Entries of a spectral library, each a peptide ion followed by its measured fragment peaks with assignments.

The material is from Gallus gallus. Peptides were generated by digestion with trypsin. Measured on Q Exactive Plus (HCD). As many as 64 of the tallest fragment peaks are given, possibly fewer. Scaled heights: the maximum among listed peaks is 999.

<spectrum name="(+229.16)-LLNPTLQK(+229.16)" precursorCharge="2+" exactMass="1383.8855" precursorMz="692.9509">
<MZ>101.071 110.072 120.081 136.076 156.065 173.149 175.119 175.156 176.160 186.154 188.159 217.918 230.170 244.091 248.059 248.181 313.245 315.259 330.272 343.254 365.242 372.281 376.275 376.321 393.234 393.709 400.277 428.347 433.298 447.229 456.337 457.290 457.347 471.313 504.336 520.331 523.344 542.388 570.381 580.365 617.417 620.366 659.391 660.405 667.411 684.434 718.466 768.467 797.516 815.517 833.466 853.566 881.561 929.560 992.611 1009.623 1027.635 1042.639 1155.703 1189.599 1211.739 1212.740 1226.756 1227.764</MZ>
<relInt>23 56 71 42 32 38 49 39 44 24 75 22 999 23 48 67 30 215 22 432 23 25 401 24 55 32 29 57 39 23 258 21 32 31 191 28 77 55 320 57 120 37 29 24 45 96 27 36 22 343 25 27 40 109 36 35 26 112 29 24 23 29 81 208</relInt>
<label>"imm(Q)" "" "" "" "" "" "" "" "" "" "" "" "cleaved tag" "" "" "" "" "a1" "" "b1" "" "" "y1" "" "" "" "" "a2" "" "" "b2" "" "" "" "y2" "" "" "a3" "b3" "" "y3" "" "" "" "" "precursor-NH3^2" "y4" "" "" "y5" "" "a6" "b6" "y6" "" "b7" "" "y7" "" "" "" "" "" ""</label>
</spectrum>
Confidence: 99%

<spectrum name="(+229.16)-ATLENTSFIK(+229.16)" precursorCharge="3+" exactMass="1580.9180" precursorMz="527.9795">
<MZ>102.055 103.054 110.060 110.071 120.081 143.081 153.065 170.092 171.076 181.061 198.087 199.108 207.112 216.097 226.082 230.170 233.164 235.108 244.092 248.181 250.081 267.109 273.212 301.207 309.119 358.225 359.247 374.260 375.273 376.275 384.242 402.254 407.236 412.227 421.234 430.238 446.739 447.233 450.752 455.744 456.238 471.312 487.344 488.354 489.359 497.328 514.337 515.338 616.387 636.427 643.382 644.380 661.408 723.459 724.472 730.425 758.423 815.445 841.461 859.472 910.473 911.463 928.490 946.500</MZ>
<relInt>144 43 26 28 610 33 51 35 85 25 104 23 117 44 62 250 77 23 35 36 31 37 35 119 27 26 24 26 46 999 52 339 35 25 96 21 25 22 25 66 53 31 80 38 816 41 27 469 99 453 34 674 39 186 27 46 310 24 61 61 23 22 137 62</relInt>
<label>"imm(E)" "" "" "" "imm(F)" "" "" "" "" "" "int(NT-H2O)" "" "int(SF-CO)" "int(NT)" "int(EN-H2O)" "cleaved tag" "" "int(SF)" "int(EN)" "" "" "" "a1" "b1" "" "" "y1-NH3" "a2" "" "y1" "b2-H2O" "b2" "" "" "" "" "" "" "" "" "" "" "a3" "" "y2" "b3-H2O" "" "b3" "a4" "y3" "" "b4" "" "y4" "" "a5" "b5" "" "b6-H2O" "b6" "" "" "b7-H2O" "b7"</label>
</spectrum>
Confidence: 99%